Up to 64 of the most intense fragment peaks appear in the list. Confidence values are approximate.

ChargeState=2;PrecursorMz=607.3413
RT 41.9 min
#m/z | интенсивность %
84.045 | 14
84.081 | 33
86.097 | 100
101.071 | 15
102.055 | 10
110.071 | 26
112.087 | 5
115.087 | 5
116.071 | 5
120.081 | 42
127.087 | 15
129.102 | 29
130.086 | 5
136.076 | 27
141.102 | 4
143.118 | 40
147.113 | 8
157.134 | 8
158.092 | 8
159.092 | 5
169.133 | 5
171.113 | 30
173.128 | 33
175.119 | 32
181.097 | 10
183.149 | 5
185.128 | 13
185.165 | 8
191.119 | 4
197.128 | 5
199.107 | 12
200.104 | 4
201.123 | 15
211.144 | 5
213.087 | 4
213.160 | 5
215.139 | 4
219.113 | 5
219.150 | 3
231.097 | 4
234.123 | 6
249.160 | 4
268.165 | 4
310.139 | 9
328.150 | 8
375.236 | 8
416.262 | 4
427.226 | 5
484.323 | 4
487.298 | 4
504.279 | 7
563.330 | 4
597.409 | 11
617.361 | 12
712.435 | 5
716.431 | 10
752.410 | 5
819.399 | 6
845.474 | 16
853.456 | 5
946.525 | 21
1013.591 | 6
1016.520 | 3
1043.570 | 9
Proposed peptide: AVPTEVLESIR
Estimated probability: 99%
Alternative assignments: none
Calculated monoisotopic mass: 1212.6714 Da; Matched intensity: 44%; Measured neutral mass: 1212.668 Da
Labelled peaks: 86.097 imm. L/I, 143.118 a2, 175.119 y1, 171.113 b2, 946.525 y8, 845.474 y7, 84.045 imm. E-H2O, 617.361 y5, 716.431 y6, 102.055 imm. E, 310.139 int. PTE-H2O, 1043.570 y9, 375.236 y3, 158.092 y1-NH3, 328.150 int. PTE, 504.279 y4, 112.087 imm. R-NH3, 268.165 b3

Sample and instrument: Proteolytic enzyme: trypsin. MS/MS fragmentation: HCD.